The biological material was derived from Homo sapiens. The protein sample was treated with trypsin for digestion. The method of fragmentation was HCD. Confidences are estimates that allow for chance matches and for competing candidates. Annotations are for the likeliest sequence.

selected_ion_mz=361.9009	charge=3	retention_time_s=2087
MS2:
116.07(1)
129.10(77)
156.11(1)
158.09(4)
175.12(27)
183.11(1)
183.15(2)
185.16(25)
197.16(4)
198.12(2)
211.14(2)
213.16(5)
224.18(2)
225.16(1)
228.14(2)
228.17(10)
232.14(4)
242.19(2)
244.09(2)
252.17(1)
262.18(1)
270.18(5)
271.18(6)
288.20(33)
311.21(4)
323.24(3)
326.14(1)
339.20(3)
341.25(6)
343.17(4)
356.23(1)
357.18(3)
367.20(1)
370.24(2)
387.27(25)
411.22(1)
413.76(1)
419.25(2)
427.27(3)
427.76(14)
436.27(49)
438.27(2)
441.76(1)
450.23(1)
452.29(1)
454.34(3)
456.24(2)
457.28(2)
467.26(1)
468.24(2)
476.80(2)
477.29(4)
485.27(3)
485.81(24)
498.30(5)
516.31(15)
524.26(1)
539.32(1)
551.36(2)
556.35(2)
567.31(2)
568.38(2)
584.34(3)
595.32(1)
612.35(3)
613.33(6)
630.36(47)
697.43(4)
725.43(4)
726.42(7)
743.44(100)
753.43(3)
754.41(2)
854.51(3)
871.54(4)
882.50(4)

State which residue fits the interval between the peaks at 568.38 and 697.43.
The step is 129.05; glutamate (E) has residue mass 129.04 and matches it.

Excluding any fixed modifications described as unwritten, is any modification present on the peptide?
Negative.

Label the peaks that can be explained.
175.12 (y1), 288.20 (y2), 387.27 (y3), 516.31 (y4), 630.36 (y5), 743.44 (y6), 871.54 (y7), 436.27 (y7^2), 485.81 (y8^2), 213.16 (b2), 341.25 (b3), 454.34 (b4), 568.38 (b5), 697.43 (b6), 158.09 (y1-NH3), 271.18 (y2-NH3), 370.24 (y3-NH3), 498.30 (y4-H2O), 612.35 (y5-H2O), 613.33 (y5-NH3), 725.43 (y6-H2O), 726.42 (y6-NH3), 854.51 (y7-NH3), 427.27 (y7-H2O^2), 427.76 (y7-NH3^2), 476.80 (y8-H2O^2), 477.29 (y8-NH3^2), 323.24 (b3-H2O), 185.16 (a2), 356.23 (prec-NH3^3), 228.14 (internal LN), 228.17 (internal VK), 242.19 (internal KL), 244.09 (internal NE), 357.18 (internal LNE), 456.24 (internal LNEV), 485.27 (internal KLNE)

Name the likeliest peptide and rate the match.
LVKLNEVIR (secure)

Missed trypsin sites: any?
The count is 1, after K3.

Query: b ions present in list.
b2, b3, b4, b5 and b6.

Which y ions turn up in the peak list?
y1, y2, y3, y4, y5, y6, y7 and y8.